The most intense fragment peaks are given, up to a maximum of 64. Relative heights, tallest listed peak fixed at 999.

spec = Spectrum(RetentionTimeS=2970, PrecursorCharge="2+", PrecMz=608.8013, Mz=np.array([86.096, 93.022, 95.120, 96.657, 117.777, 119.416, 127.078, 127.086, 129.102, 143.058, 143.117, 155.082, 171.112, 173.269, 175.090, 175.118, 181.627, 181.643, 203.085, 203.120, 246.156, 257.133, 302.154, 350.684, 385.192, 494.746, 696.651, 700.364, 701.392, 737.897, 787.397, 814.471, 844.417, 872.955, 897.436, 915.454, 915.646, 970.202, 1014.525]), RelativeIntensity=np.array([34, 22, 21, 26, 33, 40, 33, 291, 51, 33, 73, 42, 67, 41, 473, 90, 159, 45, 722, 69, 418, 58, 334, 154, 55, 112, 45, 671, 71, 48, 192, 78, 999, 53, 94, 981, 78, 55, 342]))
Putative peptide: AMVAGSPLEDAR (confident, 99%)
PTMs: none | Formula: C50H85N15O18S | Theoretical neutral mass: 1215.5918 Da | Species: Arabidopsis thaliana | Observed mass: 1215.588 Da
Assignments: 86.096 = L/I immonium, 143.117 = internal VA-CO, 171.112 = internal VA, 175.090 = a2, 175.118 = y1, 203.085 = b2, 246.156 = y2, 302.154 = b3, 350.684 = y6++, 385.192 = y7-H2O++, 700.364 = y6, 787.397 = y7, 844.417 = y8, 897.436 = y9-H2O, 915.454 = y9, 1014.525 = y10

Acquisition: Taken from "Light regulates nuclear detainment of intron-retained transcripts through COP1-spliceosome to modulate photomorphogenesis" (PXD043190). Biological source: Arabidopsis thaliana. Sample details: genotype: DCS1 overexpression (YFP tag); treatment: immunoprecipitation bait DCS1 (YFP tag). The peptides result from digestion with trypsin. Peptides were fragmented with HCD and the spectra were recorded on Orbitrap Fusion.